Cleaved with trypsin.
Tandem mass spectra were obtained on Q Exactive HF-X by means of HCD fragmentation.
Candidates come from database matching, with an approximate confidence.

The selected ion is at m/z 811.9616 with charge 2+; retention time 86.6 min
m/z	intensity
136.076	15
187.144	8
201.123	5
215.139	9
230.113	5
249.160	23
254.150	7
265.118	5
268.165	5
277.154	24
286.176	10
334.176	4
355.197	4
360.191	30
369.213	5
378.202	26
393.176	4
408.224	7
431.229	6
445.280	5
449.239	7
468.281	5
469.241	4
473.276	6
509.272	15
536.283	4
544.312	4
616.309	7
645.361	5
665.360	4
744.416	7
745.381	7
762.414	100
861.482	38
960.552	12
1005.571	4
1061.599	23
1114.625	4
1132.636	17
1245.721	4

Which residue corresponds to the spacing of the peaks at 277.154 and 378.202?
Gap: 101.048 | Match: threonine (T) | Residue mass: 101.048

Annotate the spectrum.
136.076: Y immonium
187.144: int(TL-CO)
201.123: int(TV)
215.139: int(TL)
249.160: a2
254.150: int(VPG)
265.118: int(YT)
268.165: int(TLA-H2O)
277.154: b2
286.176: int(TLA)
355.197: int(PGVT)
360.191: b3-H2O
378.202: b3
408.224: y3
449.239: int(YTLA)
469.241: int(PGVTN)
473.276: b4-H2O
509.272: y4
544.312: b5-H2O
616.309: int(PGVTNF)
645.361: b6-H2O
665.360: y6
745.381: y7-NH3
762.414: y7
861.482: y8
960.552: y9
1061.599: y10
1114.625: y11-H2O
1132.636: y11
1245.721: y12

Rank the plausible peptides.
  LYTLATVVPGVTNFK (99%)

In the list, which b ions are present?
b2 and b3.